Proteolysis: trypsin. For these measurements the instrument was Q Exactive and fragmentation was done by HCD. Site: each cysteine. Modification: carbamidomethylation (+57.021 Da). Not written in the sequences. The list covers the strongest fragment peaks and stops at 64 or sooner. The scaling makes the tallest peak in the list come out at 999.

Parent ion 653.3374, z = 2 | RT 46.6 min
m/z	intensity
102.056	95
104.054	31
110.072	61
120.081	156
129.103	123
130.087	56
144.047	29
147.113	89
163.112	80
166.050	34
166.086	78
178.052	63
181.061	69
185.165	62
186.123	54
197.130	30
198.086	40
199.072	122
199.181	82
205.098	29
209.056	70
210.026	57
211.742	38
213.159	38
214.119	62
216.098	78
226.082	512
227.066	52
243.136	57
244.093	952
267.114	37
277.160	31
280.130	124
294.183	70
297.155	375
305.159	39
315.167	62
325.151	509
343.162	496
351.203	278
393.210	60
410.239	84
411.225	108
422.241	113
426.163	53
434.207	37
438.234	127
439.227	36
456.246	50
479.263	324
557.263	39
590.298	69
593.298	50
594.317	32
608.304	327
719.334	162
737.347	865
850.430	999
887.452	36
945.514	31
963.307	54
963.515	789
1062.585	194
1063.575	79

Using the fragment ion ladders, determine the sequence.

In neutral form, the 2+ precursor at m/z 653.3374 has a mass of 1304.660 Da.

y ions in order from the C-terminus, measured from water plus a proton (19.018):
y1 147.113: +128.095 = K
y2 294.183: +147.070 = F
y3 351.203: +57.020 = G
y4 422.241: +71.038 = A
y5 479.263: +57.022 = G
y6 608.304: +129.041 = E
y7 737.347: +129.043 = E
y8 850.430: +113.083 = L/I
y9 963.515: +113.085 = L/I
y10 1062.585: +99.070 = V
The whole peptide (MH+) lies 243.08 above the last y ion, matching a gap that could be D + Q, or E + N, or G + W

Reading the b ions from the N-terminus, with a proton (1.007) as the start:
b2 244.093: +243.086 = a gap that could be D + Q, or E + N, or G + W
b3 343.162: +99.069 = V
b4 456.246: +113.084 = L/I

Result: (243.086 Da)VLLEEGAGFK, incomplete where a mass is shown. Read L as L or I.

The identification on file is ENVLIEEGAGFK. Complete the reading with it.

Gap 243.086 -> EN (243.086)
Its calculated mass is 1304.661 Da, and the precursor gives 1304.660.

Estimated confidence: 0.99
Peak identities:
m/z 147.113: y1
m/z 294.183: y2
m/z 351.203: y3
m/z 422.241: y4
m/z 479.263: y5
m/z 608.304: y6
m/z 737.347: y7
m/z 850.430: y8
m/z 963.515: y9
m/z 1062.585: y10
m/z 244.093: b2
m/z 343.162: b3
m/z 456.246: b4
m/z 129.103: y1-H2O
m/z 130.087: y1-NH3
m/z 590.298: y6-H2O
m/z 719.334: y7-H2O
m/z 945.514: y9-H2O
m/z 226.082: b2-H2O
m/z 227.066: b2-NH3
m/z 325.151: b3-H2O
m/z 438.234: b4-H2O
m/z 102.056: a1
m/z 216.098: a2
m/z 315.167: a3
m/z 185.165: int VL-CO
m/z 186.123: int NV-CO
m/z 205.098: int GF
m/z 213.159: int VL
m/z 214.119: int NV
m/z 243.136: int IE
m/z 120.081: imm(F)